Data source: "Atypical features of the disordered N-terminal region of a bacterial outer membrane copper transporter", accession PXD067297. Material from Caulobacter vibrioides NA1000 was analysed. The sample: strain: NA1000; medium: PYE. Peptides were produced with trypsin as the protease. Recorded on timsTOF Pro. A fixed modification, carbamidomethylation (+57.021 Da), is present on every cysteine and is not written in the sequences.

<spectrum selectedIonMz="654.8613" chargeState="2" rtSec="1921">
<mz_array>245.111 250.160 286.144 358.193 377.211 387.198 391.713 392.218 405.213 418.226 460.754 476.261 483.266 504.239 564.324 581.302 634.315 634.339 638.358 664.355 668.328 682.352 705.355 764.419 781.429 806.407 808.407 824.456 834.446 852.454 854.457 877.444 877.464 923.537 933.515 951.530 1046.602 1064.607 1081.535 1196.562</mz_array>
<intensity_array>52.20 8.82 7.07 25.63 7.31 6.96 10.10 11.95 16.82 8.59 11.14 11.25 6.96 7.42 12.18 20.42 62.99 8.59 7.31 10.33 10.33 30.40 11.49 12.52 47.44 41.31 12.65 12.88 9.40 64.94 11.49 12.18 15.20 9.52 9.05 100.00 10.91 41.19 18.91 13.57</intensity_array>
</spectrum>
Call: IHTSAATVAVLPE
Certainty: very high, 99%
Could also be: none
Molecular formula: C58H97N15O19; Monoisotopic mass: 1307.7085 Da; Error: -0.4 ppm; Taxon: Caulobacter vibrioides; Measured neutral mass: 1307.708 Da; Cleavage: one end was not made by the enzyme; Stretches of unproven order: I1-A6, P12-E13
Peak assignments:
y(2)	245.111
y(3)	358.193
b(10)++	476.261
b(6)	581.302
b(7)	682.352
b(8)	781.429
a(9)	824.456
b(9)-H2O	834.446
b(9)	852.454
b(10)-H2O	933.515
b(10)	951.530
b(11)-H2O	1046.602
b(11)	1064.607